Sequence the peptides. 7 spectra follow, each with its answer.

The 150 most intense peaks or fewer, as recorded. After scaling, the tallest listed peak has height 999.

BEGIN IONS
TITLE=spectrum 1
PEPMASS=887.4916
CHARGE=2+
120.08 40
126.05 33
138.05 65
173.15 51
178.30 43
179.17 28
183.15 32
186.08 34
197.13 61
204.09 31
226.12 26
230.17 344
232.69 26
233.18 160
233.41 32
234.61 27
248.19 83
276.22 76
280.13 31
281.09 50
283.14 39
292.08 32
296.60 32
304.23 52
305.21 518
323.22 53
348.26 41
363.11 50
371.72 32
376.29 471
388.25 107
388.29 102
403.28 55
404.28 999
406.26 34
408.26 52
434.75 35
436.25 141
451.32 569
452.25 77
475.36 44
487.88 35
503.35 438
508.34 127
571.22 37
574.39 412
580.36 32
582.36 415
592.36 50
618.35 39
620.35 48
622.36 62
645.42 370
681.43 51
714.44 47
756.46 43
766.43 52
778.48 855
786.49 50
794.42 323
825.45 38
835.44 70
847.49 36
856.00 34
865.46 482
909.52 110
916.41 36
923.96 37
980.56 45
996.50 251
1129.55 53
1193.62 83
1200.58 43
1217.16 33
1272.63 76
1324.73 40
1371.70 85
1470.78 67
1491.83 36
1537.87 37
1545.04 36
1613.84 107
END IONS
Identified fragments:
y1 +K[+304.2071]	451.32
y2 +M	582.36
y3 +V	681.43
y4 +P	778.48
y5 +M	909.52
y6 +A	980.56
y7 +C[+45.9877]	1129.55
y8 +A	1200.58
b1 +[+304.2071]-V	404.28
b2 +V	503.35
b3 +A	574.39
b4 +A	645.42
b5 +C[+45.9877]	794.42
b6 +A	865.46
b7 +M	996.50
a1	376.29
a2	475.36
a5	766.43
int. PV	197.13
int. AAC[+45.9877]	292.08
int. AAC[+45.9877]A	363.11
whole tag	305.21
Best hit: [+304.2071]-VVAAC[+45.9877]AMPVMK[+304.2071] [90%]
Organism: Mus musculus

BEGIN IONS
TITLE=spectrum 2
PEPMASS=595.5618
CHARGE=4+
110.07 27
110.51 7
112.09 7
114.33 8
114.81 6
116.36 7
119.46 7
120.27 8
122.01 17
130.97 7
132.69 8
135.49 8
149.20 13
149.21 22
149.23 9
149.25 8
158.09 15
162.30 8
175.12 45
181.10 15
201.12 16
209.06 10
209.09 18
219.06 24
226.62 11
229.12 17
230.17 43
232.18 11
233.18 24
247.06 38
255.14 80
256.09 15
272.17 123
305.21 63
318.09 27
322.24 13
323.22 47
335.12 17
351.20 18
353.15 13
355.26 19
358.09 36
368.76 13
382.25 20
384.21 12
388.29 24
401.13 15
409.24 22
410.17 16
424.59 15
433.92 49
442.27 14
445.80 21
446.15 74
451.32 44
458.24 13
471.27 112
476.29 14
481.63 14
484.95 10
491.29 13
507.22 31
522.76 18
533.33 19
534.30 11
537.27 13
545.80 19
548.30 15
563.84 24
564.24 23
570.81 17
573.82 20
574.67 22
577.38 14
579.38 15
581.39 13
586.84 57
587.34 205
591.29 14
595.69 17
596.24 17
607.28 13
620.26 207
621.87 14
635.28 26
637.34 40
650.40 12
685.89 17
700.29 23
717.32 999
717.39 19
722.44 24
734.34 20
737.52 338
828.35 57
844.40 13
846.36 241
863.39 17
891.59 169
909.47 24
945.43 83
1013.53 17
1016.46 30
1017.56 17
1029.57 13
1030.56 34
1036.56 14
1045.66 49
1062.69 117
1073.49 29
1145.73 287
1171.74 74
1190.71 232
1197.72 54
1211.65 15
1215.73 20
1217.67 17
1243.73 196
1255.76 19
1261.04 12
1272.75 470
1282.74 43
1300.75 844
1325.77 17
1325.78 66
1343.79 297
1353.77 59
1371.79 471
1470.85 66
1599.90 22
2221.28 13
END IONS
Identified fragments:
y1 +R	175.12
y2 +P	272.17
y4 +AQ	471.27
y5 +C[+45.9877]	620.26
y6 +P	717.32
y7 +E	846.36
y8 +V	945.43
y9 +A	1016.46
y10 +G	1073.49
b1 +[+304.2071]-K[+304.2071]	737.52
b3 +PG	891.59
b5 +PG	1045.66
y1-NH3	158.09
y2-NH3	255.14
y6-NH3	700.29
y7-H2O	828.35
int. PC[+45.9877]A	318.09
int. PC[+45.9877]AQ	446.15
imm R-NH3	112.09
whole tag	305.21
Best hit: [+304.2071]-K[+304.2071]PGPGM[+15.9949]NGAVEPC[+45.9877]AQPR [90%]
Organism: Mus musculus

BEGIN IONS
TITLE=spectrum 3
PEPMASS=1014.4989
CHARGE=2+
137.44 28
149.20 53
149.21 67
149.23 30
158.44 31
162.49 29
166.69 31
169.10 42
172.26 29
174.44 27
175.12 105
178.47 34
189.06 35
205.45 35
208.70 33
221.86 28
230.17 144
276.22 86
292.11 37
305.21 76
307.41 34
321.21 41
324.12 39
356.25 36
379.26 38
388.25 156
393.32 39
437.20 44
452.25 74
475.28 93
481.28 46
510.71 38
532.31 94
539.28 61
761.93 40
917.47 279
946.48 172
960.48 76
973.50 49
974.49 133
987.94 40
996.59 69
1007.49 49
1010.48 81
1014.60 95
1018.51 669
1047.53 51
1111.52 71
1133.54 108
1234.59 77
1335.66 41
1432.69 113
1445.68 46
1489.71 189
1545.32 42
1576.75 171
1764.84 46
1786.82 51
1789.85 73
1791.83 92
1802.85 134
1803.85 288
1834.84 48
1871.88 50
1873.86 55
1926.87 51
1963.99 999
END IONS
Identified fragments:
y1 +R	175.12
y2 +C[+45.9877]	324.12
y3 +I	437.20
y8	917.47
y9 +T	1018.51
y10 +D	1133.54
y11 +T	1234.59
y13 +PT	1432.69
y14 +G	1489.71
y15 +S	1576.75
b1 +[+304.2071]-M[+15.9949]	452.25
b2 +S	539.28
b7	1010.48
b8 +T	1111.52
b2-CH4SO	475.28
b3-CH4SO	532.31
b7-CH4SO	946.48
b8-CH4SO	1047.53
int. PAAIQ	481.28
whole tag	305.21
Best hit: [+304.2071]-M[+15.9949]SGPTTDTPAAIQIC[+45.9877]R [90%]

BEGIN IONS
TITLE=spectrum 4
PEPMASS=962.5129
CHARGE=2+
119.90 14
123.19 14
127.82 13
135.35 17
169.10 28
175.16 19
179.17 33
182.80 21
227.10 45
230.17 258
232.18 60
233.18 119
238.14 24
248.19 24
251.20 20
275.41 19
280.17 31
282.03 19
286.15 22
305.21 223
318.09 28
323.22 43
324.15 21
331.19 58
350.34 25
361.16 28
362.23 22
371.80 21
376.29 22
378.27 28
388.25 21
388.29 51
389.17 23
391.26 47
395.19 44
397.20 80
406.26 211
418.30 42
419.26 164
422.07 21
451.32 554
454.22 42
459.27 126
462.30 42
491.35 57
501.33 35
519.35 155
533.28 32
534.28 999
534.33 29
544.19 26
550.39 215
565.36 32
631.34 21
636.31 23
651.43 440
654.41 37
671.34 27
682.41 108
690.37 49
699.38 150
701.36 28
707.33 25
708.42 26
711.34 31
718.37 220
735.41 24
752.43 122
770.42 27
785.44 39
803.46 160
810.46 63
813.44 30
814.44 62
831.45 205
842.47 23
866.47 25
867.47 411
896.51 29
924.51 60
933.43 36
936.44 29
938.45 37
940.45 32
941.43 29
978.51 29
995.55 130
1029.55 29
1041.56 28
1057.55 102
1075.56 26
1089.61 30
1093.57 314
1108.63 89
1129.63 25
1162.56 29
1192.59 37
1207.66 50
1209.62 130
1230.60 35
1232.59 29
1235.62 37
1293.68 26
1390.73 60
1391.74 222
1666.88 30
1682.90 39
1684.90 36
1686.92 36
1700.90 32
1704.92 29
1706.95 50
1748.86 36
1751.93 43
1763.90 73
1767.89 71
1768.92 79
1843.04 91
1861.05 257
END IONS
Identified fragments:
y1 +K[+304.2071]	451.32
y2 +V	550.39
y3 +C[+45.9877]	699.38
y4 +A	770.42
y5 +P	867.47
y7 +PE	1093.57
y9 +SL	1293.68
y10 +P	1390.73
b1 +[+304.2071]-N	419.26
b2 +D	534.28
b3 +P	631.34
b4 +S	718.37
b5 +L	831.45
b7 +PE	1057.55
y6-H2O	978.51
y7-H2O	1075.56
b5-H2O	813.44
a1	391.26
a4	690.37
a5	803.46
a7	1029.55
int. PA	169.10
int. PE	227.10
int. PAC[+45.9877]	318.09
int. PEP	324.15
int. PEPA	395.19
int. PEPAC[+45.9877]	544.19
whole tag	305.21
Best hit: [+304.2071]-NDPSLPEPAC[+45.9877]VK[+304.2071] [90%]
Organism: Mus musculus

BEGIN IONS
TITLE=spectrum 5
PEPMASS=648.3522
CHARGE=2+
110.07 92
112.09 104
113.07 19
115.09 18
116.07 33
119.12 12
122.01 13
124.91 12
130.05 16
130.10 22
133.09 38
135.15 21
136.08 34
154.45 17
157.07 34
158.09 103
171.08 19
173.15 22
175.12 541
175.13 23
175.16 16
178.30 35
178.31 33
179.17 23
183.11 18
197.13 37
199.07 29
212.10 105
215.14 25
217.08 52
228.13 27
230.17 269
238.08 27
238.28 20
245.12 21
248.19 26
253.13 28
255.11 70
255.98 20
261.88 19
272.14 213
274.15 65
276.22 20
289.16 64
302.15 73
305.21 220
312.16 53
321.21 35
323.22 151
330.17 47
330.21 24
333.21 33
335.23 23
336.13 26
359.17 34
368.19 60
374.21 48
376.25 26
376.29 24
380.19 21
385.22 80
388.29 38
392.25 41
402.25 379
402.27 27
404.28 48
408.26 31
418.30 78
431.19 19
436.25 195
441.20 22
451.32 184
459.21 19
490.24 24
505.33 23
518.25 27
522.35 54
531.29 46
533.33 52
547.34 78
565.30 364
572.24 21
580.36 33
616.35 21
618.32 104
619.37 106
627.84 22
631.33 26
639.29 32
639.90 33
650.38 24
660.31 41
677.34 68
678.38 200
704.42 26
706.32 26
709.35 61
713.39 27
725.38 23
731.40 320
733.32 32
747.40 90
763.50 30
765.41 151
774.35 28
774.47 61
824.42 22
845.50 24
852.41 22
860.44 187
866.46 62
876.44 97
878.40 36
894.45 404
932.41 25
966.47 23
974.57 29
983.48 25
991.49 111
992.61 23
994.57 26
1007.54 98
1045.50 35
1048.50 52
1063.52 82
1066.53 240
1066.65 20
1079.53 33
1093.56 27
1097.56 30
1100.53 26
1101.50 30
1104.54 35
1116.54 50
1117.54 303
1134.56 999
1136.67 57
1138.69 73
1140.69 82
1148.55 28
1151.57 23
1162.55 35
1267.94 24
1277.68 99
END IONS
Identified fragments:
y1 +R	175.12
y2 +N	289.16
y3 +L	402.25
y4 +E	531.29
y5 +S	618.32
y6 +I	731.40
y7 +E	860.44
b1 +[+304.2071]-M	436.25
b2 +E	565.30
b3 +I	678.38
b4 +S	765.41
b5 +E	894.45
b6 +L	1007.54
y1-NH3	158.09
y2-NH3	272.14
y3-NH3	385.22
y6-H2O	713.39
b4-H2O	747.40
b5-H2O	876.44
a1	408.26
a3	650.38
a5	866.46
int. EIS-H2O	312.16
int. EIS	330.17
int. EISE	459.21
imm R-NH3	112.09
whole tag	305.21
reporter ion	135.15
Best hit: [+304.2071]-MEISELNR [99%]
Monoisotopic mass: 1294.6876 Da; Share of listed intensity explained: 41%

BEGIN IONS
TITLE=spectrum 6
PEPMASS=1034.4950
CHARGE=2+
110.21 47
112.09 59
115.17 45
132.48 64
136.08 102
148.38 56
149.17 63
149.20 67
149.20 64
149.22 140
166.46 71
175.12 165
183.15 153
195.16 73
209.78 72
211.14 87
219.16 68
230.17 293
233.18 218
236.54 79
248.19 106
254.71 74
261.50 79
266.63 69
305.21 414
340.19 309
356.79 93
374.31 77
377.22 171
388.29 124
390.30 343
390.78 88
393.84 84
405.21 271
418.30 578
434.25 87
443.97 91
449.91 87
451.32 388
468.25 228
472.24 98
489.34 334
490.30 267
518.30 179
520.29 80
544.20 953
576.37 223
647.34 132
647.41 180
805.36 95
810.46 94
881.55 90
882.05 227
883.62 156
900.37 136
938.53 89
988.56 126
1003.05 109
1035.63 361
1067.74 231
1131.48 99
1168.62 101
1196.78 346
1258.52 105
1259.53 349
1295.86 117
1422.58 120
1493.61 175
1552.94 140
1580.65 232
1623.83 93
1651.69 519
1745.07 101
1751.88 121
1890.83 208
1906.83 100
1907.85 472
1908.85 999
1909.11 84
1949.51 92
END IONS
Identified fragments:
y1 +R	175.12
y4 +YC[+45.9877]G	544.20
y7 +LQD	900.37
y11	1258.52
b1 +[+304.2071]-L	418.30
b2 +A	489.34
b3 +S	576.37
b4 +A	647.41
b5 +Y	810.46
b7 +GA	938.53
b9 +TE	1168.62
a1	390.30
int. TELQ	472.24
imm R-NH3	112.09
imm Y	136.08
whole tag	305.21
Best hit: [+304.2071]-LASAYGATELQDYC[+45.9877]GR [90%]
Organism: Mus musculus

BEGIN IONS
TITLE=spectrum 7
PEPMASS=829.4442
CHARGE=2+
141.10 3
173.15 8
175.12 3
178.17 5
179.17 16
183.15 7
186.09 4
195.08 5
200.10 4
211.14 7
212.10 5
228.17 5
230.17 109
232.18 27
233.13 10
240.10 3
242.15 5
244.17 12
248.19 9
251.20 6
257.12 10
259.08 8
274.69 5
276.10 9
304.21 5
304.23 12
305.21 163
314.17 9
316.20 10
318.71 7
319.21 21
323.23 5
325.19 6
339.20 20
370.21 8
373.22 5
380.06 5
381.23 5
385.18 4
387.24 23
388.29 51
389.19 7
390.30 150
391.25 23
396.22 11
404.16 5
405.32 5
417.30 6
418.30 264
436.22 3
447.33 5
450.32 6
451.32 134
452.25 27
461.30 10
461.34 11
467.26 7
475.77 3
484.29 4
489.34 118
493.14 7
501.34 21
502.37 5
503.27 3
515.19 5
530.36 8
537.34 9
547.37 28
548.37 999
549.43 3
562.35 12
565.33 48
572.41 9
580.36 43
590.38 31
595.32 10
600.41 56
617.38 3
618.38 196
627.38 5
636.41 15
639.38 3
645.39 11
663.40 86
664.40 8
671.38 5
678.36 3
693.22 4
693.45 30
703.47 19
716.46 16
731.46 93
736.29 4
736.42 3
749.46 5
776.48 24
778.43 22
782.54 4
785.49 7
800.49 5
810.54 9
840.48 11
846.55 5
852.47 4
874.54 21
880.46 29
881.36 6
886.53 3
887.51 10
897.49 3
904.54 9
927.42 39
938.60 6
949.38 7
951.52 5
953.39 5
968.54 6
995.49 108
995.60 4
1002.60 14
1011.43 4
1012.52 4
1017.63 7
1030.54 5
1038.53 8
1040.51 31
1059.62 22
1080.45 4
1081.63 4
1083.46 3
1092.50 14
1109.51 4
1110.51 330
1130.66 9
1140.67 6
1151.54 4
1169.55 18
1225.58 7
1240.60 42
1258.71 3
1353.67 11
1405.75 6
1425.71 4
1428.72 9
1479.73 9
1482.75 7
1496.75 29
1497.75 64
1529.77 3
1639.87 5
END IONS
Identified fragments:
y1 +K[+304.2071]	451.32
y2 +P	548.37
y3 +D	663.40
y4 +D	778.43
y5 +C[+45.9877]	927.42
y6 +L	1040.51
y7 +E	1169.55
y8 +A	1240.60
b1 +[+304.2071]-I	418.30
b2 +A	489.34
b3 +E	618.38
b4 +L	731.46
b5 +C[+45.9877]	880.46
b6 +D	995.49
b7 +D	1110.51
y2-H2O	530.36
y3-H2O	645.39
y7-H2O	1151.54
b7-H2O	1092.50
a1	390.30
a2	461.34
a3	590.38
a4	703.47
a5	852.47
int. AEL	314.17
int. C[+45.9877]DD	380.06
int. LC[+45.9877]DD	493.14
whole tag	305.21
y3 iso1	664.40
Best hit: [+304.2071]-IAELC[+45.9877]DDPK[+304.2071] [90%]
Organism: Mus musculus

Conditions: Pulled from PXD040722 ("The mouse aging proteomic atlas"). The biological source of the sample is Mus musculus. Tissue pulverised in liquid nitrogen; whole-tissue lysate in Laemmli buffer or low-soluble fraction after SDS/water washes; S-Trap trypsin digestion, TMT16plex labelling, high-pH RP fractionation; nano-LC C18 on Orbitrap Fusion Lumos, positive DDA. For digestion, trypsin was used. Acquired on Orbitrap Fusion Lumos.